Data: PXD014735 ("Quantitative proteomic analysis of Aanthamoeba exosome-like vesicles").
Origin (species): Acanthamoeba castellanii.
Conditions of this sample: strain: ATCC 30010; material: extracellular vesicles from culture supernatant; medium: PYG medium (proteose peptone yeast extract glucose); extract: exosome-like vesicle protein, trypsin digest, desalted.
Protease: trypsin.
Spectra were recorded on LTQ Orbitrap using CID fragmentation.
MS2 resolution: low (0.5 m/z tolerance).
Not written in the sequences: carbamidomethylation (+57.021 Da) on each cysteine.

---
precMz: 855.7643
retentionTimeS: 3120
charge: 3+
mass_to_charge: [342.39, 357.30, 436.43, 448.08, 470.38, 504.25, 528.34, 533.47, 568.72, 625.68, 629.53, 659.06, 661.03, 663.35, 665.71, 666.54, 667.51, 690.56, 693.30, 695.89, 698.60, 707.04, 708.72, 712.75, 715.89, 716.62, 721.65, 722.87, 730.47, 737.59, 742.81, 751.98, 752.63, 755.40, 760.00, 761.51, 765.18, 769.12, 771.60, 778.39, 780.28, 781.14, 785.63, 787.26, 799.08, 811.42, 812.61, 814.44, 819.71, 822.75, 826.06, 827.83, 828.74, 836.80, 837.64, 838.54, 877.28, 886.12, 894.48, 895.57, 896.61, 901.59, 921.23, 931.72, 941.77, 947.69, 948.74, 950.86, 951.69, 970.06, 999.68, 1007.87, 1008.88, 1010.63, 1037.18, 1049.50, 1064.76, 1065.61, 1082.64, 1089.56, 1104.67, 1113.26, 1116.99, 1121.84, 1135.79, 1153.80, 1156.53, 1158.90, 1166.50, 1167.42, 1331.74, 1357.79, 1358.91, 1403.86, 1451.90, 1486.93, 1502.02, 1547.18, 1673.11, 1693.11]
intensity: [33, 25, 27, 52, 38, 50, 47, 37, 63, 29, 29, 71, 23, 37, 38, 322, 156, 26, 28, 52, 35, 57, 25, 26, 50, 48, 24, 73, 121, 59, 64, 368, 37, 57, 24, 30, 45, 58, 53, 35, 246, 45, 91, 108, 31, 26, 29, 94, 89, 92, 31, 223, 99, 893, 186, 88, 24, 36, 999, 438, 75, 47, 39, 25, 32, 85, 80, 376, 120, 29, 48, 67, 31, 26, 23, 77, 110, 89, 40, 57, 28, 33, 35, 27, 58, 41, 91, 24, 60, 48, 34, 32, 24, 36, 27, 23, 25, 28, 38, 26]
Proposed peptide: RLEVEVLNEAYNAGLPMPVQHAD, 99%
Modified residues: none; Formula: C112H177N31O36S; Precursor error: +0.7 ppm; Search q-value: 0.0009; Species: Acanthamoeba castellanii; Stretches of unproven order: R1-E9, N12-A13, P16-M17, P18-V19, H21-D23
Labelled peaks:
894.48: y8
836.80: b15++
895.57: y8 iso1
950.86: b17++
666.54: y6
780.28: b14++
827.83: b15-H2O++
667.51: y6 iso1
1064.76: y10
822.75: b7-NH3
1065.61: y10 iso1
659.06: b11++
1153.80: b10
1082.64: b9
470.38: y4
342.39: y3
625.68: y12++
1502.02: b13